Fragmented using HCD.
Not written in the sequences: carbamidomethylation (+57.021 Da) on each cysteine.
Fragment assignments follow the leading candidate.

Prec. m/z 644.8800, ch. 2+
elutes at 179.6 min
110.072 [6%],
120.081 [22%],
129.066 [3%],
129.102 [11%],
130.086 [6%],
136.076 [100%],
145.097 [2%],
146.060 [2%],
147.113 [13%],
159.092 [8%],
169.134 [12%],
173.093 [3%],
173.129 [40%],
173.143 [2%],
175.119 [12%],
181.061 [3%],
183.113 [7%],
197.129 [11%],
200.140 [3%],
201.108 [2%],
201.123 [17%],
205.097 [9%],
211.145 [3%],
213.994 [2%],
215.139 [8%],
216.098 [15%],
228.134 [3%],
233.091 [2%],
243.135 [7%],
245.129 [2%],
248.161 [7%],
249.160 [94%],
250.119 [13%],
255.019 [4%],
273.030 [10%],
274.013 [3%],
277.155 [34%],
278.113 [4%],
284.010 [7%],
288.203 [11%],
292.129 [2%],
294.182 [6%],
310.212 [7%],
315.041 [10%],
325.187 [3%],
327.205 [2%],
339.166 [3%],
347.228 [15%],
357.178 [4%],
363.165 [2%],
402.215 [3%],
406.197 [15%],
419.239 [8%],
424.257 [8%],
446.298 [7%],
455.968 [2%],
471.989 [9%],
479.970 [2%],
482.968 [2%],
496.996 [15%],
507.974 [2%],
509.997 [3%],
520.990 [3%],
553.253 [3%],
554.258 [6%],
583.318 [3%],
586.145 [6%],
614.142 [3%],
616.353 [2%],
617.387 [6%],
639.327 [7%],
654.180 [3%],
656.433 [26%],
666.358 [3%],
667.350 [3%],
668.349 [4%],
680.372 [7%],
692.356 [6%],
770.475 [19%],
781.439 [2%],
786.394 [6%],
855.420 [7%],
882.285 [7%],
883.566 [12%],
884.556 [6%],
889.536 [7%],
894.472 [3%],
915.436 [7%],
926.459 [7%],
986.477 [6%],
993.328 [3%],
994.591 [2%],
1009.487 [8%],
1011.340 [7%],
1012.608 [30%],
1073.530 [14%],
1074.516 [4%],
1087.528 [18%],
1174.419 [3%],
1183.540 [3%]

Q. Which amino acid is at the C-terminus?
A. K (lysine).

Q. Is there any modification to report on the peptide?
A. None.

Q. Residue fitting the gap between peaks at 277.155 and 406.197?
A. A gap of 129.042 fits glutamate (E), residue mass 129.043.

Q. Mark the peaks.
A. 147.113 -> y_1 +K | 248.161 -> y_2 +T | 347.228 -> y_3 +V | 446.298 -> y_4 +V | 656.433 -> y_6 +PL | 770.475 -> y_7 +N | 883.566 -> y_8 +I | 1012.608 -> y_9 +E | 277.155 -> b_2 +YL | 406.197 -> b_3 +E | 129.102 -> y_1-H2O | 130.086 -> y_1-NH3 | 994.591 -> y_9-H2O | 249.160 -> a_2 | 173.129 -> int(VT-CO) | 183.113 -> int(VT-H2O) | 200.140 -> int(IN-CO) | 201.123 -> int(VT) | 211.145 -> int(PL) | 215.139 -> int(LE-CO) | 228.134 -> int(IN) | 243.135 -> int(LE) | 310.212 -> int(PLV) | 325.187 -> int(INP) | 339.166 -> int(EIN-H2O) | 357.178 -> int(EIN) | 424.257 -> int(NPLV) | 136.076 -> immonium Y

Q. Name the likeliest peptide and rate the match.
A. YLEINPLVVTK - 0.99
Probable second peptide in the scan: SQFAYCMLIR [z=2] - 175.119 -> y_1 | 216.098 -> b_2 | 288.203 -> y_2 | 363.165 -> b_3 | 692.356 -> y_5 | 855.420 -> y_6 | 926.459 -> y_7 | 1073.530 -> y_8